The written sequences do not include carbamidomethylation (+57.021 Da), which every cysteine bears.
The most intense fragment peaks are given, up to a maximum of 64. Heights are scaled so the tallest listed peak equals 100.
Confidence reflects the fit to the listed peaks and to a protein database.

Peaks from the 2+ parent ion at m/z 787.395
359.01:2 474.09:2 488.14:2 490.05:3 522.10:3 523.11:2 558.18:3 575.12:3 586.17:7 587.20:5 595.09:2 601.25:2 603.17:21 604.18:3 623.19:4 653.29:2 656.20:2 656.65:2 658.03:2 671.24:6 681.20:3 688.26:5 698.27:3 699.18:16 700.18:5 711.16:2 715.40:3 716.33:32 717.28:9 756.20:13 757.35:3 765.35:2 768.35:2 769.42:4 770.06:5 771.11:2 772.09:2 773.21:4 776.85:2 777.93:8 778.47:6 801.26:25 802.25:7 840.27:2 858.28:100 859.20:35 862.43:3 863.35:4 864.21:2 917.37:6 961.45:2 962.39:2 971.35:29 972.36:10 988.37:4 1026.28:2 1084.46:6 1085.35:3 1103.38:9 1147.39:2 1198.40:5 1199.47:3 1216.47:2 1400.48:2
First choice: DFLNLLGPDDDIAR
Posterior probability: 99%
Lower-ranked matches: none
Elemental formula: C69H108N18O24
Bonds covered: 6 of 13
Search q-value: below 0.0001
Measured neutral mass: 1572.775 Da
Fragment matches: y4 at 474.09; y7 +PDD at 801.26; y8 +G at 858.28; y9 +L at 971.35; y10 +L at 1084.46; y12++ +LN at 656.20; b4 at 490.05; b5 +L at 603.17; b6 +L at 716.33; b7 +G at 773.21; y8-H2O at 840.27; b5-NH3 at 586.17; b6-H2O at 698.27; b6-NH3 at 699.18; b7-NH3 at 756.20; b11-NH3 at 1198.40; a5 at 575.12; a6 at 688.26; prec-H2O++ at 778.47; b5 M+1 at 604.18; b6-NH3 M+1 at 700.18; b6 M+1 at 717.28; b7-NH3 M+1 at 757.35; y7 M+1 at 802.25; y8 M+1 at 859.20; y9 M+1 at 972.36; y10 M+1 at 1085.35; b11-NH3 M+1 at 1199.47

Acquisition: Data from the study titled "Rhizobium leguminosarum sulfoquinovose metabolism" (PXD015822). The biological material was derived from Rhizobium cf. leguminosarum. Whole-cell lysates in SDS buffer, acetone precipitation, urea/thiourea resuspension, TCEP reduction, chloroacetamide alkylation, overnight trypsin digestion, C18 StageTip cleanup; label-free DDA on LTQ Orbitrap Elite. Conditions of this sample: material: whole cell lysate; treatment: sulfoquinovose. The digestion used trypsin. The instrument was LTQ Orbitrap Elite, and the fragmentation method was CID. Expect fragment mass errors of up to 0.5 m/z.